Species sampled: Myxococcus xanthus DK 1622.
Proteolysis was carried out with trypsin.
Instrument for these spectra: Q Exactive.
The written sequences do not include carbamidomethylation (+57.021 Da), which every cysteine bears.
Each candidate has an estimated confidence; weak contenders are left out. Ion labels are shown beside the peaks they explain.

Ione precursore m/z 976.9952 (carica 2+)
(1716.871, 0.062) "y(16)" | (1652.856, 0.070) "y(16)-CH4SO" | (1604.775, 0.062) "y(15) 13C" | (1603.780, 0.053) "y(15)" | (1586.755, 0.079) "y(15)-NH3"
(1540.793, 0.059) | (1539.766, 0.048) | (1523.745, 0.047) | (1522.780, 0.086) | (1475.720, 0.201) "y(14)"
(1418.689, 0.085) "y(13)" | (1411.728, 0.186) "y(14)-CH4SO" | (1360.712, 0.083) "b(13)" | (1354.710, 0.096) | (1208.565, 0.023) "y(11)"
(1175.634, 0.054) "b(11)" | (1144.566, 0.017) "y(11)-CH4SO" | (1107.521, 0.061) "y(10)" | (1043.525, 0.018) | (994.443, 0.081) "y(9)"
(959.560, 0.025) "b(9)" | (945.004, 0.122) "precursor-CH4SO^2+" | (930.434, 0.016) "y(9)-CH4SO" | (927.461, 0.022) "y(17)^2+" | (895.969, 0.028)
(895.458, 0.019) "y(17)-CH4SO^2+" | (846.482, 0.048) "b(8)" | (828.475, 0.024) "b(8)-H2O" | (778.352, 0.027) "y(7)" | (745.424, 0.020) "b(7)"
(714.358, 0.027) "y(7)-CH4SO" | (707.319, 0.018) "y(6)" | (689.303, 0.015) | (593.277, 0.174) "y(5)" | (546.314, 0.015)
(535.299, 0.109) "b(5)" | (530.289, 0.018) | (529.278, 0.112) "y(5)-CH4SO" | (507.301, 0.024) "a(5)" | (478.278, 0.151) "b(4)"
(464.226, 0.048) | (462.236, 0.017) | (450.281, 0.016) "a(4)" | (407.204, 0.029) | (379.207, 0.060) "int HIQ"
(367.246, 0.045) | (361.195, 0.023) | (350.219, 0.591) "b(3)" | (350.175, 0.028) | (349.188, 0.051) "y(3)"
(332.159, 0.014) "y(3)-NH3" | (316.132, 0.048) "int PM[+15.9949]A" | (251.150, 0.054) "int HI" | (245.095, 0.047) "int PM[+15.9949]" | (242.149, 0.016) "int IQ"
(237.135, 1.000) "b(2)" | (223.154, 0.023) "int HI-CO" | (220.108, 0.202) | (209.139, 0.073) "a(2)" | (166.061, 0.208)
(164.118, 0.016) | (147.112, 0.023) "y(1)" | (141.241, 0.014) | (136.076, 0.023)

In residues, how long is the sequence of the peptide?
Residues: 18.

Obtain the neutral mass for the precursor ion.
Neutral mass: 1951.976 Da; formula: (m/z − 1.00728) × 2.

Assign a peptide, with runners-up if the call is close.
1. VHIQGPLTLTDANPM[+15.9949]AMK (90%)
2. VHIQGPLTLTDANPMAM[+15.9949]K (5%)
Localization is not certain.